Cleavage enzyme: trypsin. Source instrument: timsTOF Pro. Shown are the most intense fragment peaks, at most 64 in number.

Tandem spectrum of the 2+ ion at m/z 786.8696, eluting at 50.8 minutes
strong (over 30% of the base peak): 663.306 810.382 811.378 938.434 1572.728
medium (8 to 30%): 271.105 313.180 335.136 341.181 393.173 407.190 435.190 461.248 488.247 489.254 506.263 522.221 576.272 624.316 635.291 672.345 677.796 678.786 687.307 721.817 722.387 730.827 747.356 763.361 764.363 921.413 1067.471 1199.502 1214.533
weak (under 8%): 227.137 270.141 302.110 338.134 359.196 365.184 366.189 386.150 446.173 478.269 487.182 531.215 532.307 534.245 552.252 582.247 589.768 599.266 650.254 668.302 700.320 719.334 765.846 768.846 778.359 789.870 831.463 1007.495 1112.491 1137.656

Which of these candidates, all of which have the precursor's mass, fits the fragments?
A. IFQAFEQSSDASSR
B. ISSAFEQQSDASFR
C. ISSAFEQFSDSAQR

C, ISSAFEQFSDSAQR.

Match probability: 99%
Marked peaks:
1572.728 precursor
938.434 y8
663.306 y6
810.382 y7
461.248 y4
1067.471 y9
1214.533 y10
576.272 y5
506.263 b5
341.181 b4-H2O
763.361 b7
635.291 b6
488.247 b5-H2O
677.796 y12-H2O 2+
921.413 y8-NH3
435.190 int(SAFE)
721.817 y13-NH3 2+
1199.502 b11
599.266 y10-NH3 2+
778.359 precursor-NH3 2+
478.269 a5
1112.491 b10
359.196 b4
270.141 b3-H2O
534.245 y9 2+